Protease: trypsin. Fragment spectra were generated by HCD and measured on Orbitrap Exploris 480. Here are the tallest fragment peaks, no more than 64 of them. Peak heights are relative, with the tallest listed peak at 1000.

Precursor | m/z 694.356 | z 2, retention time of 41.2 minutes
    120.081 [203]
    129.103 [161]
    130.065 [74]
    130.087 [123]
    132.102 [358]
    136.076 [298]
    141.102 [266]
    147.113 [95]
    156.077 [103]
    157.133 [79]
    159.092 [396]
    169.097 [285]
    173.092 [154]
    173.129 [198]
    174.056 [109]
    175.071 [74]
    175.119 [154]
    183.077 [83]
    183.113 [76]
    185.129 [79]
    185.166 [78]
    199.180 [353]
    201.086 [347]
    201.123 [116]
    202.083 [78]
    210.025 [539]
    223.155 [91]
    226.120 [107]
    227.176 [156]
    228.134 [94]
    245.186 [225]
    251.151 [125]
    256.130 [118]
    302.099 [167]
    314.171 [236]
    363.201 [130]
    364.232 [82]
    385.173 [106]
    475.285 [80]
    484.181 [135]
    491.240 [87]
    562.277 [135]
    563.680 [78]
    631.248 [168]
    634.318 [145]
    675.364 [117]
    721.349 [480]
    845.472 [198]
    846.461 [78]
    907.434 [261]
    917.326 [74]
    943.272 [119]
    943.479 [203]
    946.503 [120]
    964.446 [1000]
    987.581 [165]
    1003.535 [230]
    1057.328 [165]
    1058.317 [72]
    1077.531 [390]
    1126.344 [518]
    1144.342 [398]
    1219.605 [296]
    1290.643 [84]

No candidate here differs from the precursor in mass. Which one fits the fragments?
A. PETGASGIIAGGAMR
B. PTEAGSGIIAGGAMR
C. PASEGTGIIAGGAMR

The answer is C. Number of matched b and y ions: 8 for A, 6 for B and 11 for C.

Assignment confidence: high, 99%
Explained peaks: a2 141.102; b2 169.097; y1 175.119; a3 228.134; b3 256.130; b4 385.173; y5 491.240; y6 562.277; y7 675.364; y9 845.472; y11 1003.535; y13 1219.605; y14 1290.643